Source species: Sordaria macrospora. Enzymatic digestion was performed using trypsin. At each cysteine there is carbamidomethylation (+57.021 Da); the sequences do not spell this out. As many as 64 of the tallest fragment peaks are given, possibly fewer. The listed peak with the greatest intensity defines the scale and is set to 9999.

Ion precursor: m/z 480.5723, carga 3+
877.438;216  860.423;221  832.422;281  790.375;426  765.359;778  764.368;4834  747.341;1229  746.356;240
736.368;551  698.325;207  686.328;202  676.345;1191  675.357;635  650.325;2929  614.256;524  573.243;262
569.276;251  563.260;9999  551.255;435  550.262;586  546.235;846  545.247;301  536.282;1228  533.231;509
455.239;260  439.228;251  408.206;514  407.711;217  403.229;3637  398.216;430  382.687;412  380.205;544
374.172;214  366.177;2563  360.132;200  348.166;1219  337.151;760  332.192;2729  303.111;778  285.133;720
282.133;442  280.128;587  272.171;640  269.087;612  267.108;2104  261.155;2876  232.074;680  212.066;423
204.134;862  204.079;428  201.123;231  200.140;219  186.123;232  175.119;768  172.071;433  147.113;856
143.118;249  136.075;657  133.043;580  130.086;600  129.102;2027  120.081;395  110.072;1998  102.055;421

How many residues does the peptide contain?
14 residues.

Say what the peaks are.
y1 +K	147.113
y2 +G	204.134
y3 +G	261.155
y4 +A	332.192
y5 +A	403.229
y6 +C	563.260
y6²⁺	282.133
y7 +I	676.345
b2 +HE	267.108
b3 +V	366.177
b5 +IG	536.282
b6 +N	650.325
b7 +N	764.368
b7²⁺	382.687
b8²⁺ +I	439.228
y1-H2O	129.102
y1-NH3	130.086
y2-H2O	186.123
y6-NH3	546.235
b3-H2O	348.166
b7-H2O	746.356
b7-NH3	747.341
b7-NH3²⁺	374.172
b8-NH3	860.423
a7	736.368
int(GN)	172.071
int(CA-CO)	204.079
int(CA)	232.074
int(CAA)	303.111
int(CAAG)	360.132
imm. E	102.055
imm. H	110.072
imm. C(cam)	133.043

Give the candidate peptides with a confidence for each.
HEVIGNNICAAGGK
How sure: high, 99%

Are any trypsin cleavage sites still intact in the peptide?
It has none.

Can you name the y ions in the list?
y1, y2, y3, y4, y5, y6 and y7.

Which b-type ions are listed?
b2, b3, b5, b6, b7 and b8.

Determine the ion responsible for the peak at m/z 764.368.
At m/z 764.368 the ion is b7, which denotes the first 7 residues (HEVIGNN), charge 1+.